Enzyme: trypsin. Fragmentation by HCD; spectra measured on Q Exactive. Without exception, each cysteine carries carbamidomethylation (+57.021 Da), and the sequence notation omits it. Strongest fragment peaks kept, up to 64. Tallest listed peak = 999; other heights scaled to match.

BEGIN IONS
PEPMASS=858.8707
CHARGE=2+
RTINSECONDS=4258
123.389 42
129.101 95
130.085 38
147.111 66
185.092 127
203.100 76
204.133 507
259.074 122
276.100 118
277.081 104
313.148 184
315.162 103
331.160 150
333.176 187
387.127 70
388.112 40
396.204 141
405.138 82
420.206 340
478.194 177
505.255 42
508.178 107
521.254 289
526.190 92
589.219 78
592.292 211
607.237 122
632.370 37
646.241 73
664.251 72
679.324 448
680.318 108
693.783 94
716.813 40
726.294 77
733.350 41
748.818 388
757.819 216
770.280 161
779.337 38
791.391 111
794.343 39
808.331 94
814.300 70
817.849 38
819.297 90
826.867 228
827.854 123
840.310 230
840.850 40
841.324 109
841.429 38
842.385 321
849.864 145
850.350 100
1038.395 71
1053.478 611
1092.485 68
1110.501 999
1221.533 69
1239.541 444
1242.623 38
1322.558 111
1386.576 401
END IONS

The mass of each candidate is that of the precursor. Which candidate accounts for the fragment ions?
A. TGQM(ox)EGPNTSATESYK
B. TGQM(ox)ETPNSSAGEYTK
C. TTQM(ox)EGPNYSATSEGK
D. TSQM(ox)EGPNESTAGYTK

(C)
Matched b and y ions per candidate: 1 for A, 4 for B, 18 for C and 1 for D.

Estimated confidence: 99%
What each peak is:
* 147.11 = y1 +K
* 204.13 = y2 +G
* 333.18 = y3 +E
* 420.21 = y4 +S
* 521.25 = y5 +T
* 592.29 = y6 +A
* 679.32 = y7 +S
* 842.39 = y8 +Y
* 1053.48 = y10 +PN
* 1110.50 = y11 +G
* 1239.54 = y12 +E
* 1386.58 = y13 +M(ox)
* 757.82 = y14²⁺ +Q
* 203.10 = b2 +TT
* 331.16 = b3 +Q
* 478.19 = b4 +M(ox)
* 607.24 = b5 +E
* 664.25 = b6 +G
* 129.10 = y1-H2O
* 130.09 = y1-NH3
* 315.16 = y3-H2O
* 1092.49 = y11-H2O
* 1221.53 = y12-H2O
* 748.82 = y14-H2O²⁺
* 185.09 = b2-H2O
* 313.15 = b3-H2O
* 589.22 = b5-H2O
* 646.24 = b6-H2O
* 826.87 = precursor-CH4SO²⁺
* 849.86 = precursor-H2O²⁺
* 850.35 = precursor-NH3²⁺
* 259.07 = internal M(ox)E-H2O
* 276.10 = internal QM(ox)
* 277.08 = internal M(ox)E